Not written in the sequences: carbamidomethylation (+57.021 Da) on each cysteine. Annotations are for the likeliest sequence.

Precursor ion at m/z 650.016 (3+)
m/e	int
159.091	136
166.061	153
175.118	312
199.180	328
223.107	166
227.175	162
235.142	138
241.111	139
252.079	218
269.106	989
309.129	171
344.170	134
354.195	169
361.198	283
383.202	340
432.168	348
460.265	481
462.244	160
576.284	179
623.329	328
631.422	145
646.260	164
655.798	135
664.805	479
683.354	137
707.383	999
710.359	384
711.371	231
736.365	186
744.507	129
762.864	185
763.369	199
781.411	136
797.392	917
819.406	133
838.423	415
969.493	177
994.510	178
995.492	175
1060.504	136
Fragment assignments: 383.202 y3 +HNL, 707.383 y6 +PNI, 354.195 y6 2+, 838.423 y7 +M, 994.510 y9 +GV, 227.175 b2 +LL, 199.180 a2, 462.244 PNIH internal, 576.284 PNIHN internal
Top hit: LLGDVTIANGGVMPNIHNL, fairly confident
PTMs: none | Intensity explained: 27% | Bonds covered: 5 of 18 | Neutral mass: 1947.026 Da | Peptide ends: one end was not made by the enzyme | Residues the ladder does not order: G3-G10, G11-V12, P14-I16, H17-L19

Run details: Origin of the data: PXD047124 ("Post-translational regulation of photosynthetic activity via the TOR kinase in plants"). The material is from Nicotiana benthamiana. The sample: material: leaf; treatment: vehicle (DMSO). Peptides were produced with trypsin as the protease. The instrument was Q Exactive, and the fragmentation method was HCD.